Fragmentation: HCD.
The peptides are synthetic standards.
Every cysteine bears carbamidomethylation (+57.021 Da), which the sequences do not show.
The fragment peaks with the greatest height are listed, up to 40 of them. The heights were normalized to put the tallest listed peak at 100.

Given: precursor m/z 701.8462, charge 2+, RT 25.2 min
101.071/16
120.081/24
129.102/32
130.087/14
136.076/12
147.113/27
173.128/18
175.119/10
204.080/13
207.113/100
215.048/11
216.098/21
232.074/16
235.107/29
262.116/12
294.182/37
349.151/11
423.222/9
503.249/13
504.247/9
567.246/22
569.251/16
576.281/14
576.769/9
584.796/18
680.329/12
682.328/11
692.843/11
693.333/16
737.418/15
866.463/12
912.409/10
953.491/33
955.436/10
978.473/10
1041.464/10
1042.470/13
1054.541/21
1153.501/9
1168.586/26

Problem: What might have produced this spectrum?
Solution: SFNTSESKVEFK
Match probability: 0.99

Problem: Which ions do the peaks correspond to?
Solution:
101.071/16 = unassigned
120.081/24 = immonium F
129.102/32 = y1-H2O
130.087/14 = y1-NH3
136.076/12 = unassigned
147.113/27 = y1
173.128/18 = unassigned
175.119/10 = unassigned
204.080/13 = unassigned
207.113/100 = a2
215.048/11 = unassigned
216.098/21 = internal-NT
232.074/16 = unassigned
235.107/29 = b2
262.116/12 = internal-FN
294.182/37 = y2
349.151/11 = b3
423.222/9 = y3
503.249/13 = unassigned
504.247/9 = unassigned
567.246/22 = unassigned
569.251/16 = unassigned
576.281/14 = y10-NH3++
576.769/9 = unassigned
584.796/18 = y10++
680.329/12 = unassigned
682.328/11 = unassigned
692.843/11 = parent-H2O++
693.333/16 = parent-NH3++
737.418/15 = y6
866.463/12 = y7
912.409/10 = unassigned
953.491/33 = y8
955.436/10 = unassigned
978.473/10 = unassigned
1041.464/10 = unassigned
1042.470/13 = unassigned
1054.541/21 = y9
1153.501/9 = unassigned
1168.586/26 = y10

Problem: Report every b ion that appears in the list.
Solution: b2 and b3.